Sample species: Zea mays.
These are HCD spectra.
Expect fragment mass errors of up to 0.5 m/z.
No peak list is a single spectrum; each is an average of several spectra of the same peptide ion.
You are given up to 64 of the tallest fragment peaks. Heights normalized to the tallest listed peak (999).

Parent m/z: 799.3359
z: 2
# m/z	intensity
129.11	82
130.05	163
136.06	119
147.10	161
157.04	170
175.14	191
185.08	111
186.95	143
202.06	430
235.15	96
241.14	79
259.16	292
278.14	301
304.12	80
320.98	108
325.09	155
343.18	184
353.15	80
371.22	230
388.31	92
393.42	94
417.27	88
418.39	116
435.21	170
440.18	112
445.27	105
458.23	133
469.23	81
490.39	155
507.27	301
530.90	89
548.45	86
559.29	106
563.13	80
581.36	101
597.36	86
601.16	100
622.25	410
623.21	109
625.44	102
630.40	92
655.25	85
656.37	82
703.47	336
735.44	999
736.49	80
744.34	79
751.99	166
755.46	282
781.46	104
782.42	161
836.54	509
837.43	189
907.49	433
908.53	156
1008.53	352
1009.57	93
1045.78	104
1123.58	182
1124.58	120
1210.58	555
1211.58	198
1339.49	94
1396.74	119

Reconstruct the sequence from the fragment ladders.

Precursor m/z 799.3359, charge 2+, neutral mass 1596.657 Da.

Series: y; read from: C-terminus; start: water plus a proton (19.018):
y1 147.10: +128.08 = K/Q
y2 278.14: +131.04 = M
y4 507.27: +229.13 = tentatively D + N, or K/Q + T, order unknown
y5 622.25: +114.98 = D
y6 735.44: +113.19 = L/I
y7 836.54: +101.10 = T
y8 907.49: +70.95 = A
y9 1008.53: +101.04 = T
y10 1123.58: +115.05 = D
y11 1210.58: +87.00 = S
y12 1339.49: +128.91 = E
y13 1396.74: +57.25 = G
MH+ exceeds the last y ion by 200.92, corresponding to tentatively N + S, order unknown

For the b series, read from the N-terminus and start from a proton (1.007):
b2 202.06: +201.05 = tentatively N + S, order unknown
b3 259.16: +57.10 = G
b4 388.31: +129.15 = E

The steps fix [201.05]GESDTATLD[229.13]M(K/Q), where a mass stands for residues that they leave open. L = Leu or Ile.

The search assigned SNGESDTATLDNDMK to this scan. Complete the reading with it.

SN weighs 201.075, for the gap of 201.05.
ND weighs 229.070, for the gap of 229.13.
Calculated mass 1596.657 Da; observed 1596.657 Da.

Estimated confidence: almost certain
Assignments: y1-H2O 129.11; y1 147.10; b2-NH3 185.08; b2 202.06; b3-H2O 241.14; b3 259.16; y2 278.14; b4-NH3 371.22; b4 388.31; b5-NH3 458.23; y4 507.27; y5 622.25; y5 isotope 623.21; y6 735.44; y6 isotope 736.49; b8-H2O 744.34; y7 836.54; y7 isotope 837.43; y8 907.49; y8 isotope 908.53; y9 1008.53; y9 isotope 1009.57; y10 1123.58; y10 isotope 1124.58; y11 1210.58; y11 isotope 1211.58; y12 1339.49; y13 1396.74